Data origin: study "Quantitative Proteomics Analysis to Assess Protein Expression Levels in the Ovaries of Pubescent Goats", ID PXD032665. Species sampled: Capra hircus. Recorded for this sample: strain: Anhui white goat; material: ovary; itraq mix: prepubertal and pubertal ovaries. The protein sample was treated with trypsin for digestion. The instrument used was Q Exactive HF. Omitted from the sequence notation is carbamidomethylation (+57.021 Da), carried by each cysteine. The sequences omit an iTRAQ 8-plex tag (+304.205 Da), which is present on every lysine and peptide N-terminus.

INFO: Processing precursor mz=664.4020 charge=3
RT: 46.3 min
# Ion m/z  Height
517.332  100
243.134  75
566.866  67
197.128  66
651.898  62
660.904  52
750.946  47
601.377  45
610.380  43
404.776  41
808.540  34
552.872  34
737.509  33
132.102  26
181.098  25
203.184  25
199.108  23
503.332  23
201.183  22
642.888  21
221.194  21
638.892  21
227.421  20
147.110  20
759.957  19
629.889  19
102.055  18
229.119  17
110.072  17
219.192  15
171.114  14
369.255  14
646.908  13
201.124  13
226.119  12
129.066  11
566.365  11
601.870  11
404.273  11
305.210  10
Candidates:
  KAPQVSTPTLVEI (prob. 99%)
Modified residues: only the fixed ones
Elemental formula: C76[13C]14H155N21[15N]2O26
Matched intensity: 69%
Cleavages seen: 8 of 12
Measured neutral mass: 1990.184 Da
Order not shown by the fragments: P3-Q4, P8-T9, L10-E12
Identified fragments: 102.055 [Imm-E], 132.102 [y1], 171.114 [internal TP-CO], 181.098 [internal TP-H2O], 199.108 [internal TP], 201.124 [internal VE-CO], 226.119 [internal PQ], 229.119 [internal VE], 243.134 [y2-H2O], 305.210 [intact tag], 369.255 [b1++], 404.776 [b2++], 517.332 [b4++], 566.866 [b5++], 601.377 [b6-H2O++], 601.870 [b6-NH3++], 610.380 [b6++], 651.898 [b7-H2O++], 660.904 [b7++], 737.509 [b1], 750.946 [b9-H2O++], 759.957 [b9++], 808.540 [b2]